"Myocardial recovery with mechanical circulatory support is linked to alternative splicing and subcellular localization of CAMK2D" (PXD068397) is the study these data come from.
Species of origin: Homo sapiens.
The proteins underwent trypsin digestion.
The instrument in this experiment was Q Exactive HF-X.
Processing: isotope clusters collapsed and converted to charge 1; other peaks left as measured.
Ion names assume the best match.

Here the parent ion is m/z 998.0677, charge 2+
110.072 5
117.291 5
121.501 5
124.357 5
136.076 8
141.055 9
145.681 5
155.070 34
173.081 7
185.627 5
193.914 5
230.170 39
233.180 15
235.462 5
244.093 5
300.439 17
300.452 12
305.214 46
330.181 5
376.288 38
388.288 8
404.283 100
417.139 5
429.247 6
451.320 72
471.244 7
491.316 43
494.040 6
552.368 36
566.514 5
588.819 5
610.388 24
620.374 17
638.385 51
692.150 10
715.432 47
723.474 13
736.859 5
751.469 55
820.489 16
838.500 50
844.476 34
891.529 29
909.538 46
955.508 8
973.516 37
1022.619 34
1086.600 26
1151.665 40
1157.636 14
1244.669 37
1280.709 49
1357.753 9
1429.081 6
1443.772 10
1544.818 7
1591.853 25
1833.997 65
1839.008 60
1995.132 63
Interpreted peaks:
451.32	y(1)
552.37	y(2)
715.43	y(3)
844.48	y(4)
973.52	y(5)
1086.60	y(6)
1157.64	y(7)
1244.67	y(8)
1357.75	y(9)
1591.85	y(11)
404.28	b(1)
491.32	b(2)
638.39	b(3)
751.47	b(4)
838.50	b(5)
909.54	b(6)
1022.62	b(7)
1151.67	b(8)
1280.71	b(9)
1443.77	b(10)
1544.82	b(11)
955.51	y(5)-H2O
620.37	b(3)-H2O
820.49	b(5)-H2O
891.53	b(6)-H2O
376.29	a(1)
610.39	a(3)
723.47	a(4)
1995.13	p
136.08	imm(Y)
305.21	tag ion
Likeliest peptide: (tmtpro)-VSFLSALEEYTK(tmtpro), 0.99
Modifications: a TMTpro tag on the N-terminus and a TMTpro tag on K12 | Error: -0.6 ppm | Protein: Apolipoprotein A-I (APOA1, P02647)